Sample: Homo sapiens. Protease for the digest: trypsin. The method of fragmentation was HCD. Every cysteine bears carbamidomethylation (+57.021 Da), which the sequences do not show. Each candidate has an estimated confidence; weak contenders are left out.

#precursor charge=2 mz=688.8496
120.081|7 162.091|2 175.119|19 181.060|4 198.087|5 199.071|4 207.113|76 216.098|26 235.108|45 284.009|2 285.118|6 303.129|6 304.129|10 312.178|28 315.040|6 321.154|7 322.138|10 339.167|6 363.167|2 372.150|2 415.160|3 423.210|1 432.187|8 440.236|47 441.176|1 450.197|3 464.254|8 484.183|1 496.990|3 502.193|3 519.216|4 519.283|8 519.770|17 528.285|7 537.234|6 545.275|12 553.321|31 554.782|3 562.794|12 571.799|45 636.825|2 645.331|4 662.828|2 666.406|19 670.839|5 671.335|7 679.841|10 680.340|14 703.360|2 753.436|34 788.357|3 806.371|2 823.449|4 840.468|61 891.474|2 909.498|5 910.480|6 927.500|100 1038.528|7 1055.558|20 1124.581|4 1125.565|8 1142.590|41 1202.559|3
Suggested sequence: SFSQSSSLIQHR
Estimated confidence: near certain, 99%
Mods: none | Intensity explained: 90% | Species: Homo sapiens | Precursor neutral mass: 1375.685 Da | Stretches of unproven order: none
Assigned peaks: {"175.12": "y1 +R", "312.18": "y2 +H", "440.24": "y3 +Q", "553.32": "y4 +I", "666.41": "y5 +L", "753.44": "y6 +S", "840.47": "y7 +S", "927.50": "y8 +S", "464.25": "y8^2+", "1055.56": "y9 +Q", "528.29": "y9^2+", "1142.59": "y10 +S", "571.80": "y10^2+", "645.33": "y11^2+ +F", "235.11": "b2 +SF", "322.14": "b3 +S", "450.20": "b4 +Q", "537.23": "b5 +S", "423.21": "y3-NH3", "823.45": "y7-NH3", "910.48": "y8-NH3", "1038.53": "y9-NH3", "519.28": "y9-H2O^2+", "519.77": "y9-NH3^2+", "1124.58": "y10-H2O", "1125.57": "y10-NH3", "562.79": "y10-H2O^2+", "636.83": "y11-NH3^2+", "304.13": "b3-H2O", "432.19": "b4-H2O", "519.22": "b5-H2O", "806.37": "b8-H2O", "207.11": "a2", "679.84": "p-H2O^2+", "680.34": "p-NH3^2+", "198.09": "internal SQ-H2O", "216.10": "internal SQ", "285.12": "internal SQS-H2O", "303.13": "internal SQS", "363.17": "internal FSQ", "120.08": "imm. F"}